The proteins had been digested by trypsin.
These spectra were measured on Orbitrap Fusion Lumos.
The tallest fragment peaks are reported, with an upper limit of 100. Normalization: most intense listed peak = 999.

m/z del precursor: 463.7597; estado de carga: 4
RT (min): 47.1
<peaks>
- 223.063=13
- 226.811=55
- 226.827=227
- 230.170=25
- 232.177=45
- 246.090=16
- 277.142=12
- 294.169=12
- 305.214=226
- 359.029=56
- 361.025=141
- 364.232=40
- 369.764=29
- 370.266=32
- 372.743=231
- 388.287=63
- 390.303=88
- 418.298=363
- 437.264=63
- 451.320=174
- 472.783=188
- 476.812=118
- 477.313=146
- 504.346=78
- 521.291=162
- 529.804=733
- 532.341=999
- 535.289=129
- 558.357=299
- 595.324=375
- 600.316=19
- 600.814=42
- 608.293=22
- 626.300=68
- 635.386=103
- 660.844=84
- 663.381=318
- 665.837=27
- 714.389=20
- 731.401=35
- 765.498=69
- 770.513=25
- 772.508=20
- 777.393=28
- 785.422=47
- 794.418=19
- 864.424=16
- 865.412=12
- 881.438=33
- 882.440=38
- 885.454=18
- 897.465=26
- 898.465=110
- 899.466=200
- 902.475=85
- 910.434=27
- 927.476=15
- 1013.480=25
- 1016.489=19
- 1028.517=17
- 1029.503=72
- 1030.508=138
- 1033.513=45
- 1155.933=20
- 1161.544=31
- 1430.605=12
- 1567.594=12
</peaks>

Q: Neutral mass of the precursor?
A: Taking the proton mass 1.00728 off the m/z and then multiplying by 4 gives 1851.010 Da.

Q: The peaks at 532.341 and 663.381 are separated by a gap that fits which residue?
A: The two peaks differ by 131.040; this matches methionine (M), residue mass 131.040.

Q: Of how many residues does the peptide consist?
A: A total of 10 residues.

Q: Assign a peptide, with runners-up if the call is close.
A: [TMTpro]-LNMMNAEHRK[TMTpro]
Estimated probability: 99%
Competing matches: none in contention

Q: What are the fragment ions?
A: int NM = 246.090, int HR = 294.169, tag ion = 305.214, y3-NH3^2 = 364.232, y3^2 = 372.743, a1 = 390.303, b1 = 418.298, y4^2 = 437.264, y1 = 451.320, y5^2 = 472.783, a2 = 504.346, y6-NH3^2 = 521.291, y6^2 = 529.804, b2 = 532.341, y7^2 = 595.324, a3 = 635.386, y8^2 = 660.844, b3 = 663.381, b4-NH3 = 777.393, b4 = 794.418

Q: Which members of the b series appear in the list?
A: b1, b2, b3 and b4.

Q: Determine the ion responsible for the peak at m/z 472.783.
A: Ion: y5^2. m/z: 472.783. Corresponds to the last 5 residues (AEHRK), charge 2+.

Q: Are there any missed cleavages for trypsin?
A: 1 (after R9).

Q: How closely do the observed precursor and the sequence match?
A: We calculate m/z 463.7599, so the error is -0.4 ppm.